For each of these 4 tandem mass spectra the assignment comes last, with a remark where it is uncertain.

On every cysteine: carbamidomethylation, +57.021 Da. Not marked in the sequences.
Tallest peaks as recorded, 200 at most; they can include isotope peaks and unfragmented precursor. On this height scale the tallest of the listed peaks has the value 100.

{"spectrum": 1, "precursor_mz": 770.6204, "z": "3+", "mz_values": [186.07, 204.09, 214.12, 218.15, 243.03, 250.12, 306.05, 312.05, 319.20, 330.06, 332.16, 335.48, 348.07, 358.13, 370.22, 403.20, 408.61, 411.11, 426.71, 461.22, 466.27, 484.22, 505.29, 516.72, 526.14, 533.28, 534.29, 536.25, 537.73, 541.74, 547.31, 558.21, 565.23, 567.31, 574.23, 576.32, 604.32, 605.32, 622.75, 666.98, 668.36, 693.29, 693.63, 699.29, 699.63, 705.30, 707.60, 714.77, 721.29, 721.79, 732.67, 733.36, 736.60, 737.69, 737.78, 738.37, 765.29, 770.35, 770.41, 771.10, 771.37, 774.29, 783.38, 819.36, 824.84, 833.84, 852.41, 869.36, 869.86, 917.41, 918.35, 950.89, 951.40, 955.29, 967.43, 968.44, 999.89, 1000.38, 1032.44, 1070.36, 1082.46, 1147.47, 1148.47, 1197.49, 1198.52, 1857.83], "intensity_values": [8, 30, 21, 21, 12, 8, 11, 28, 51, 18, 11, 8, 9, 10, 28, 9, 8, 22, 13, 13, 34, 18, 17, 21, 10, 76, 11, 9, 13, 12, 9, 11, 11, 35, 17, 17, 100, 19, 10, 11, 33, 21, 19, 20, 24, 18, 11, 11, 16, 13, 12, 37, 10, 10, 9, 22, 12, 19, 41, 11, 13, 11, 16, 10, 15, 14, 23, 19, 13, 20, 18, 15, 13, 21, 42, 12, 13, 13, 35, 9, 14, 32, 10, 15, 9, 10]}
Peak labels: 218.15 is y2; 319.20 is y3; 466.27 is y4; 567.31 is y5; 668.36 is y6; 783.38 is y7; 370.22 is b3; 533.28 is b4; 604.32 is b5; 733.36 is b6; 852.41 is y8-H3PO4; 426.71 is y8-H3PO4 2+; 967.43 is y9-H3PO4; 484.22 is y9-H3PO4 2+; 1082.46 is y10-H3PO4; 541.74 is y10-H3PO4 2+; 1197.49 is y11-H3PO4; 917.41 is b8-H3PO4; 1032.44 is b9-H3PO4; 516.72 is b9-H3PO4 2+; 1147.47 is b10-H3PO4; 574.23 is b10-H3PO4 2+; 505.29 is a4; 576.32 is a5; 214.12 is internal VN; 534.29 is b4 isotope; 605.32 is b5 isotope; 968.44 is y9-H3PO4 isotope; 1148.47 is b10-H3PO4 isotope
Candidate: RVNYAES[Phospho]DDDDS[Phospho]DTTFTAK
ID confidence: 0.99
Modifications: phosphorylation on S7 and phosphorylation on S12; Observed mass: 2308.839 Da; Residues whose order the peaks leave open: R1-N3, S7-S12, A18-K19

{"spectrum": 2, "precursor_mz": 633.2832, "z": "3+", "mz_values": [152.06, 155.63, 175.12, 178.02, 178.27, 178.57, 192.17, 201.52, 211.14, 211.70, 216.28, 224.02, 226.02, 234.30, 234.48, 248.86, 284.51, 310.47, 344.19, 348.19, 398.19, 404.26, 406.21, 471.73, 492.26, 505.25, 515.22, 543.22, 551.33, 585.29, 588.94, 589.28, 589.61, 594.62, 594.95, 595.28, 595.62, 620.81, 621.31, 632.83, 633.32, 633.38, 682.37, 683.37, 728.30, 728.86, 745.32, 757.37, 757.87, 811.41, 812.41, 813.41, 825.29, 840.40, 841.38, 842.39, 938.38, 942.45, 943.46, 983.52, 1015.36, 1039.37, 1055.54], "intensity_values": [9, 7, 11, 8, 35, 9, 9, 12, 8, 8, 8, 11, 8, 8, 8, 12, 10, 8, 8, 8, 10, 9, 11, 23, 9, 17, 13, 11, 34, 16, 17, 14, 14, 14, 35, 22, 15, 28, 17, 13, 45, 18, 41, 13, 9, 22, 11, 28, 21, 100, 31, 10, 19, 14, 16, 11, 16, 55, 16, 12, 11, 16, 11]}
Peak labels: 175.12 is y1; 404.26 is y3; 551.33 is y4; 682.37 is y5; 811.41 is y6; 406.21 is y6 2+; 942.45 is y7; 471.73 is y7 2+; 1055.54 is y8; 585.29 is y9 2+; 620.81 is y10 2+; 728.86 is y12-H3PO4 2+; 757.37 is y13-H3PO4 2+; 745.32 is b8-H3PO4; 825.29 is b8-H2O; 938.38 is b9-H2O; 621.31 is y10 2+ isotope; 683.37 is y5 isotope; 757.87 is y13-H3PO4 2+ isotope; 812.41 is y6 isotope; 813.41 is y6 2nd isotope; 943.46 is y7 isotope
Candidate: QGTGS[Phospho]FANLMEMFTKR
ID confidence: 0.98
Modifications: phosphorylation on S5; Observed mass: 1896.828 Da; Residues whose order the peaks leave open: Q1-F6, T14-K15

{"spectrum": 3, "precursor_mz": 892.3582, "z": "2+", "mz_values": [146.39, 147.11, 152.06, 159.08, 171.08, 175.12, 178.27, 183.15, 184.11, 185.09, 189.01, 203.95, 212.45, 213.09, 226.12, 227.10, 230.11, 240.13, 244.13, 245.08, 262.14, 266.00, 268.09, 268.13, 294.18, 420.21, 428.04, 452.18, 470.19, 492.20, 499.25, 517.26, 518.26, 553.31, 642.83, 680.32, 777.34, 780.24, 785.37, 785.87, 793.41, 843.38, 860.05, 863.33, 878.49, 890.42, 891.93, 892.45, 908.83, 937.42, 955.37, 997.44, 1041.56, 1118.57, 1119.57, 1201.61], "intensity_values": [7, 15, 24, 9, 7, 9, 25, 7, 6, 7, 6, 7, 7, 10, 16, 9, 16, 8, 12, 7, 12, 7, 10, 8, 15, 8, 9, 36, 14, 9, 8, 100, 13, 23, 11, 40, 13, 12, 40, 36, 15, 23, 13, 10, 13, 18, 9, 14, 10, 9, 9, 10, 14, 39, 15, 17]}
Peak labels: 147.11 is y1; 262.14 is y2; 420.21 is y4; 517.26 is y5; 680.32 is y6; 793.41 is y7; 1118.57 is y10; 244.13 is y2-H2O; 499.25 is y5-H2O; 1201.61 is y11-H3PO4; 780.24 is b7-H3PO4; 518.26 is y5 isotope; 1119.57 is y10 isotope
Candidate: [Acetyl]-SS[Phospho]STT[Phospho]PDLLYPSADK
ID confidence: 0.30
Other possibilities: [Acetyl]-S[Phospho]SSTT[Phospho]PDLLYPSADK (0.25); [Acetyl]-SSS[Phospho]TT[Phospho]PDLLYPSADK (0.20); [Acetyl]-SSST[Phospho]T[Phospho]PDLLYPSADK (0.10)
The site of the modification is ambiguous.
Observed mass: 1782.702 Da

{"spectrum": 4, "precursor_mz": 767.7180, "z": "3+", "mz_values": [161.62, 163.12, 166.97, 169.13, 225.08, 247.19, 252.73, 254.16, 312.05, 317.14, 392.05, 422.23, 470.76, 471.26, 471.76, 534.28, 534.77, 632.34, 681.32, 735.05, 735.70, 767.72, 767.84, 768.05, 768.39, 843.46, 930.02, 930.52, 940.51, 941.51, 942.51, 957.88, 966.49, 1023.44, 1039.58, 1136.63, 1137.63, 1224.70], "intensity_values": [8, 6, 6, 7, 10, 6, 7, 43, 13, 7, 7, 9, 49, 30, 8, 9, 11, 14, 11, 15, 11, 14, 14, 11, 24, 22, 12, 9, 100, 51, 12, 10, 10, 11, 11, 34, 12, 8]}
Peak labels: none
Candidate: no peptide assigned
Observed mass: 2300.132 Da

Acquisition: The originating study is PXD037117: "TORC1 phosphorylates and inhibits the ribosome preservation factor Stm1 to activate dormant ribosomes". Species listed for the study: Saccharomyces cerevisiae and Homo sapiens. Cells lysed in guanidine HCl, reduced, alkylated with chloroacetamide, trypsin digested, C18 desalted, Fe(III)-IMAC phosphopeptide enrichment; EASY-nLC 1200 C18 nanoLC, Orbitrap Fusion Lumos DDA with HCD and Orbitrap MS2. The peptides were measured on Orbitrap Fusion Lumos.